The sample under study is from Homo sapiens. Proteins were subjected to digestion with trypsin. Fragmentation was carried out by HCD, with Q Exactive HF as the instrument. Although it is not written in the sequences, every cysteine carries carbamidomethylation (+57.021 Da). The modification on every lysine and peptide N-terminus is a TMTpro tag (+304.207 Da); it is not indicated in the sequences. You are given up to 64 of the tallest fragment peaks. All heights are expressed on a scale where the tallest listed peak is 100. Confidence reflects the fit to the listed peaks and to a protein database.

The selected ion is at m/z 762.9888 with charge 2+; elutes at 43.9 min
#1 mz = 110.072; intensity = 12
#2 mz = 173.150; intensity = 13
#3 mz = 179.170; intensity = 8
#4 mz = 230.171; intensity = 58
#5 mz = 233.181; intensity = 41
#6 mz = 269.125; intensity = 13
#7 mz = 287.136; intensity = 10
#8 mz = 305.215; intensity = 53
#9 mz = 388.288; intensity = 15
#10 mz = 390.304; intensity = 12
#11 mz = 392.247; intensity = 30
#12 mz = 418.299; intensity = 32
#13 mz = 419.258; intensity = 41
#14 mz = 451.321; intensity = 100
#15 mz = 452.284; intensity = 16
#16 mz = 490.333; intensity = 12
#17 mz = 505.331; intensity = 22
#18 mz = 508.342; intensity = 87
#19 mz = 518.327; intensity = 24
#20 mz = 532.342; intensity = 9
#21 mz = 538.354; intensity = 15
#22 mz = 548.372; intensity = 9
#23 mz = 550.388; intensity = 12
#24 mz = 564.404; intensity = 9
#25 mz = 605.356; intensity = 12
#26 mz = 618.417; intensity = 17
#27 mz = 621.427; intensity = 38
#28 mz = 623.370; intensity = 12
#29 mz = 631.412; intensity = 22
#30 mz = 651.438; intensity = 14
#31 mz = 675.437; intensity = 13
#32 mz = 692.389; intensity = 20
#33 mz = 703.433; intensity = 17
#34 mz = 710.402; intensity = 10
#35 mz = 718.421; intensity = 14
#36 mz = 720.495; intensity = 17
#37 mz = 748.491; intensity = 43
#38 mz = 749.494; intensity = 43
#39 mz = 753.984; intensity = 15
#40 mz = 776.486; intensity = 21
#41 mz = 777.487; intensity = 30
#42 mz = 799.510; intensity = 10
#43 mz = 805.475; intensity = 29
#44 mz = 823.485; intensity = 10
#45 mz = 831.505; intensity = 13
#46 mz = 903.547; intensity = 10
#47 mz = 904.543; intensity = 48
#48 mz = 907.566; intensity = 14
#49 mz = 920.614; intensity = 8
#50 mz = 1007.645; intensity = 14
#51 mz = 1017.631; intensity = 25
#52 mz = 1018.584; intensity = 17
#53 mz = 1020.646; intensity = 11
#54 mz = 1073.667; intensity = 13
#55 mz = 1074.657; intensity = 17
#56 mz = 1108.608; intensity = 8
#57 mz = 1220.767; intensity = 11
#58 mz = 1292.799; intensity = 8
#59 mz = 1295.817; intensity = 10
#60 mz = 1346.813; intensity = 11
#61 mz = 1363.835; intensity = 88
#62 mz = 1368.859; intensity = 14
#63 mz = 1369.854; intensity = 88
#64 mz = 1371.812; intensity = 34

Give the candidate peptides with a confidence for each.
NVSSLVLGK
Probability correct: 99%
Other candidates: n/a

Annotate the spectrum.
451.321,y1 +K
508.342,y2 +G
621.427,y3 +L
720.495,y4 +V
920.614,y6 +SL
1007.645,y7 +S
419.258,b1 +N
518.327,b2 +V
605.356,b3 +S
692.389,b4 +S
805.475,b5 +L
904.543,b6 +V
1017.631,b7 +L
1074.657,b8 +G
490.333,a2
753.984,precursor-H2O^2
305.215,whole tag

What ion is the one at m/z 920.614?
m/z 920.614 corresponds to y6, i.e. the last 6 residues (SLVLGK), charge 1+.

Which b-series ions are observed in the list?
b1, b2, b3, b4, b5, b6, b7 and b8.

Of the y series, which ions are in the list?
y1, y2, y3, y4, y6 and y7.

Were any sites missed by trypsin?
Count: 0.